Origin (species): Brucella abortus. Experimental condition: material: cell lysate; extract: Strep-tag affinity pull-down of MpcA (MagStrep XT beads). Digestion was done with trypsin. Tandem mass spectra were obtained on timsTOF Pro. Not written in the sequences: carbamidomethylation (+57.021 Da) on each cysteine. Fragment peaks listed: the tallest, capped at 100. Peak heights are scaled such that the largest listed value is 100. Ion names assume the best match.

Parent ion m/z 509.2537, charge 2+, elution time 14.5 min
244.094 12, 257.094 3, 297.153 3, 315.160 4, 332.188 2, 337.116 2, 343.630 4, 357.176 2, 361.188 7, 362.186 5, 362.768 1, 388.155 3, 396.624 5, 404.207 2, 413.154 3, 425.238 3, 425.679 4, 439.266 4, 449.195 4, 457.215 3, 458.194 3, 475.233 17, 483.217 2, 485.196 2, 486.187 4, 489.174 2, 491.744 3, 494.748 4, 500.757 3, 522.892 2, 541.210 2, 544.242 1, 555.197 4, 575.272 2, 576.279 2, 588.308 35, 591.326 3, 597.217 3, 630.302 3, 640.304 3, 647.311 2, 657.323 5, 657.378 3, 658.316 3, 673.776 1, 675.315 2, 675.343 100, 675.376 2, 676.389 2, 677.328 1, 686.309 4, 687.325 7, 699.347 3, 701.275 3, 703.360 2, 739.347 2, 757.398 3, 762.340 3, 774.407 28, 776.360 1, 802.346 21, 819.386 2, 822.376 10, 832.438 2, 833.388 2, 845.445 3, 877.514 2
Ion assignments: 361.188 is y3; 475.233 is y4; 588.308 is y5; 675.343 is y6; 774.407 is y7; 845.445 is y8; 244.094 is b3; 657.323 is b7; 457.215 is y4-H2O; 458.194 is y4-NH3; 658.316 is y6-NH3; 757.398 is y7-NH3; 640.304 is b7-NH3
ID: GDAVSINGER - 99%
Modified residues: none
Formula: C40H68N14O17
Calculated monoisotopic mass: 1016.4887 Da
Precursor error: +4.1 ppm
Bonds covered: 6 of 9
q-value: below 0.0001
Protein: Argininosuccinate synthase (argG, Q57FU2)
Residues: 232-241
Protein's organism: Brucella abortus
Measured neutral mass: 1016.493 Da
Residues the ladder does not order: G1-D2, G8-R10